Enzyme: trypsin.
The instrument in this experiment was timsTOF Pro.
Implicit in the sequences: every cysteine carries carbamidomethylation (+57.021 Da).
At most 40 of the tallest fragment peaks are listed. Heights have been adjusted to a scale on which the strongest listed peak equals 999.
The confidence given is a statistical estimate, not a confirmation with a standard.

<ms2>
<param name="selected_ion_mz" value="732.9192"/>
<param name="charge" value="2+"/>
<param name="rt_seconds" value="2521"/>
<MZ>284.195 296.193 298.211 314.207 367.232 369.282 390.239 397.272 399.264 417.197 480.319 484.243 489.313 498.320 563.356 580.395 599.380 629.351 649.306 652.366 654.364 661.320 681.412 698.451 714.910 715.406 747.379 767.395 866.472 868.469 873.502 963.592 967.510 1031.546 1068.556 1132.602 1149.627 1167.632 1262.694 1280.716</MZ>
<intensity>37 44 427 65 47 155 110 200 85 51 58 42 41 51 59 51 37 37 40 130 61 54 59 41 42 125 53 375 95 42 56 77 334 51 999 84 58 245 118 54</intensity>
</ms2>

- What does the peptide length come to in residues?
  14 residues.

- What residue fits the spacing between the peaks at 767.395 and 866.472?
  For a gap of 99.077, the match is valine (V), with residue mass 99.068.

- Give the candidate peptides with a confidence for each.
  IALVTTVDYVSVGK [0.99]

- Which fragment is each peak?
  y4 at 390.24, y6 at 652.37, y7 at 767.40, y8 at 866.47, y9 at 967.51, y10 at 1068.56, y11 at 1167.63, y12 at 1280.72, b3 at 298.21, b5 at 498.32, b6 at 599.38, b7 at 698.45, y11-H2O at 1149.63, y12-H2O at 1262.69, b5-H2O at 480.32, int(LVT) at 314.21, int(TTVD) at 417.20

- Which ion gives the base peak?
  The identity of the m/z 1068.556 peak is y10: the last 10 residues (TTVDYVSVGK), charge 1+.